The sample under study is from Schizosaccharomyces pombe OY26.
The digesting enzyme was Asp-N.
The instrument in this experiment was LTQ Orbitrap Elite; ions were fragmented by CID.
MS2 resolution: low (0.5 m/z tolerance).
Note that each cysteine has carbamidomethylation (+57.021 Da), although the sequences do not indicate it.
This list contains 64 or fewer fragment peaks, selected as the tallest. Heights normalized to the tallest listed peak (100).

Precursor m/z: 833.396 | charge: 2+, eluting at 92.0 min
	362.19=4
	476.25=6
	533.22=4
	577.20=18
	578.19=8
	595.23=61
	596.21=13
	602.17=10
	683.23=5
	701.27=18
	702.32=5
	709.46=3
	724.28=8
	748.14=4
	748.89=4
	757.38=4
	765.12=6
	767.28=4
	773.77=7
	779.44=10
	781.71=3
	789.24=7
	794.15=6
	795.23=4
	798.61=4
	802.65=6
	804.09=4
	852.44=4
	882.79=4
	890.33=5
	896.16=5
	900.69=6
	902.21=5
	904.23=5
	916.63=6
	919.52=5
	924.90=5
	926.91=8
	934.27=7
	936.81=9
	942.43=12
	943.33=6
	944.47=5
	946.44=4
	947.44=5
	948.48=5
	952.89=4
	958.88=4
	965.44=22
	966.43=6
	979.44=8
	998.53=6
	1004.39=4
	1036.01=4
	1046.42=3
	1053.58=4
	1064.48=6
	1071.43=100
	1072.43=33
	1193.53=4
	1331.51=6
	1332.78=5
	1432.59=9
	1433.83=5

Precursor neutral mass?
1664.777 Da, obtained as 2 × (m/z − 1.00728).

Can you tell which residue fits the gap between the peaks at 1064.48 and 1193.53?
The match is glutamate (E): gap 129.05, residue mass 129.04.

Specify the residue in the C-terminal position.
Residue: threonine (T).

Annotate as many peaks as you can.
y5 (595.23); y6 +E (724.28); y8 +KL (965.44); y9 +V (1064.48); y10 +E (1193.53); b5 (602.17); b6 +V (701.27); b8 +KL (942.43); b9 +E (1071.43); b11 +PY (1331.51); b12 +T (1432.59); y5-H2O (577.20); y8-H2O (947.44); y8-NH3 (948.48); y9-H2O (1046.42); b6-H2O (683.23); y5 13C (596.21); b6 13C (702.32); b8 13C (943.33); y8 13C (966.43); b9 13C (1072.43)

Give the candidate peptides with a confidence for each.
DDLEEVKLEPYTNT (0.99)

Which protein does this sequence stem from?
Zinc-regulated transporter 1 (zrt1, O94639), residues 218 to 231.